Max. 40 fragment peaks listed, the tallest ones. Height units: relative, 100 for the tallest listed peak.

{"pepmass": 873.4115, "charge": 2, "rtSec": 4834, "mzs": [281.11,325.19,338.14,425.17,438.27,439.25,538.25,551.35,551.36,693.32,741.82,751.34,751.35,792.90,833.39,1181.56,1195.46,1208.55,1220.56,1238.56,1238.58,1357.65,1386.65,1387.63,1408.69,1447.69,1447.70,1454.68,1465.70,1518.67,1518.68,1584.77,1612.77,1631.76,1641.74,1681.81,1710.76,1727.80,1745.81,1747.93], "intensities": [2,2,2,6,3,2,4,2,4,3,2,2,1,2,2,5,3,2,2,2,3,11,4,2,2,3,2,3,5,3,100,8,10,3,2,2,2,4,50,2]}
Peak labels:
281.11  y2
338.14  y3
425.17  y4
538.25  y5
1195.46  y10
1518.68  y13
1631.76  y14
325.19  b3
438.27  b4
551.36  b5
1208.55  b10
1408.69  b12
1465.70  b13
1612.77  b14
1454.68  y13-CH4SO
1447.69  b13-H2O
1584.77  a14
1745.81  precursor
439.25  int. PLID
Best hit: NLPLIDEHEM(ox)LSGFD (confidence 85%) or NLPLIDEH(ox)EMLSGFD (confidence 15%)
The site of the modification is ambiguous.
PTMs: oxidation on M10
Calculated monoisotopic mass: 1744.7978 Da
Precursor error: +6.1 ppm
Cleavage: one end was not made by the enzyme

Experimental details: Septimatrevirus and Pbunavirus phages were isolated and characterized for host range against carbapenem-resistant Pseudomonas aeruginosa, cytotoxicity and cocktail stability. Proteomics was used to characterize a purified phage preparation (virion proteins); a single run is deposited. Digest: trypsin. Instrument of acquisition: timsTOF HT.